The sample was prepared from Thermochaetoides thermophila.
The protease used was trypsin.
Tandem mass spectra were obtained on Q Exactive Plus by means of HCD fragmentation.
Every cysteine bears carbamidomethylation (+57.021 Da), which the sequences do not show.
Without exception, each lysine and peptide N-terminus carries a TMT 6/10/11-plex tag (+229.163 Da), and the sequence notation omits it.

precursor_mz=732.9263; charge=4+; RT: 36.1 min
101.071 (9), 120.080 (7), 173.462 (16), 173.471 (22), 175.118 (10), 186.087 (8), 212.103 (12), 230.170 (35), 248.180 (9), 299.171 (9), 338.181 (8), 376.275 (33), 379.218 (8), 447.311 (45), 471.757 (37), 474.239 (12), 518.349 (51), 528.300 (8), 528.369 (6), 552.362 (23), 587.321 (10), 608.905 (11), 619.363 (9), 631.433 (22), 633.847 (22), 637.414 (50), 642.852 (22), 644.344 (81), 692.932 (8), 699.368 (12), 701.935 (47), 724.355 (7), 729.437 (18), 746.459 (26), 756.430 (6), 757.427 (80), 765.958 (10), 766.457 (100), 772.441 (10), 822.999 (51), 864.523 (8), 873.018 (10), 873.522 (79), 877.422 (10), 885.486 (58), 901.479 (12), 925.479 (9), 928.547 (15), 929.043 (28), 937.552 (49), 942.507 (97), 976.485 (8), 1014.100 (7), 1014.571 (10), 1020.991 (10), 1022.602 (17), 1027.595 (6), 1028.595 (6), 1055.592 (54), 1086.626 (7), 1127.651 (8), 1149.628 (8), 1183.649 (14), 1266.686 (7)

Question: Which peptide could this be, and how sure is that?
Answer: EDLGIQGLQTLEEGLKDLAAK - almost certain

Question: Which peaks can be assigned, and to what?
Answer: y10++ = 766.457, b7 = 942.507, b4 = 644.344, b5 = 757.427, y12++ = 873.522, b6 = 885.486, b8 = 1055.592, y3 = 518.349, y11++ = 822.999, y8++ = 637.414, y13++ = 937.552, y9++ = 701.935, y2 = 447.311, cleaved tag = 230.170, y1 = 376.275, y13-NH3++ = 929.043, y5 = 746.459, y6++ = 552.362, y4 = 631.433, y5-NH3 = 729.437, y15++ = 1022.602, y13-H2O++ = 928.547, b9 = 1183.649, b2 = 474.239, y7++ = 608.905, b3 = 587.321, internal-GIQ = 299.171, imm Q = 101.071, b7-NH3 = 925.479, y12-H2O++ = 864.523, y9-H2O++ = 692.932, internal-QG = 186.087, b17++ = 1149.628, y15-NH3++ = 1014.100, b10-H2O = 1266.686, y16++ = 1086.626, internal-GLK = 528.369, a8 M+1 = 1028.595, a8 = 1027.595

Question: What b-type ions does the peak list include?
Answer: b2, b3, b4, b5, b6, b7, b8, b9 and b17.